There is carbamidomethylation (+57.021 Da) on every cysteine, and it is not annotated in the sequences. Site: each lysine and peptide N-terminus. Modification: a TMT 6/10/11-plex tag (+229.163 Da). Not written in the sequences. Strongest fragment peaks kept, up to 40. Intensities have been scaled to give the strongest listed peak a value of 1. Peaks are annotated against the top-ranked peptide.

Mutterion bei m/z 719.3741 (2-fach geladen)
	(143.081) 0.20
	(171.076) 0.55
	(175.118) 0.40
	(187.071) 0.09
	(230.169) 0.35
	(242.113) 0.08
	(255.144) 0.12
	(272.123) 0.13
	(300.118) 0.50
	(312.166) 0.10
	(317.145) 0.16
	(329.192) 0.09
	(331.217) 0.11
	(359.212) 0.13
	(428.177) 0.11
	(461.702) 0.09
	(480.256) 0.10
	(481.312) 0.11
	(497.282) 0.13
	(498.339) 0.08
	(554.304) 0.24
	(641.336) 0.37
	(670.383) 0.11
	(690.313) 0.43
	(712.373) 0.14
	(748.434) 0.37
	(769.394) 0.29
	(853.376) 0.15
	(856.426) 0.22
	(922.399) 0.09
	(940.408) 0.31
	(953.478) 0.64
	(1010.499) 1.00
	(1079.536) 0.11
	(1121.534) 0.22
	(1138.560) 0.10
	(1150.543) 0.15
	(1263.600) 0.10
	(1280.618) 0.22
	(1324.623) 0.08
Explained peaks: [(175.118, "y1"), (498.339, "y4"), (748.434, "y6"), (1079.536, "y9"), (359.212, "b1"), (690.313, "b4"), (853.376, "b5"), (940.408, "b6"), (1150.543, "b8"), (481.312, "y4-NH3"), (922.399, "b6-H2O"), (331.217, "a1"), (230.169, "intact tag")]
Top hit: ESEDYSPLIR
Est. probability: 99%
Could also be: -
Chemical formula: C60[13C]4H101N14[15N]O22
Monoisotopic mass: 1436.7350 Da
Precursor error: -1.0 ppm
Intensity explained: 31%
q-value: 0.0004
Protein: Ubiquitin-protein ligase E3A (Ube3a, O08759)
Protein positions: 137-146
Protein's organism: Mus musculus
Measured neutral mass: 1436.734 Da
Order taken from the database: S2-D4, P7-L8

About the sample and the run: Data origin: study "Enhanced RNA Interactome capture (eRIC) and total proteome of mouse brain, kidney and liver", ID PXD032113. Sample organism: Mus musculus. Conditions of this sample: strain: C57BL/6J; genotype: wild type. Digestion of the proteins employed trypsin. MS/MS acquired on Orbitrap Fusion Lumos.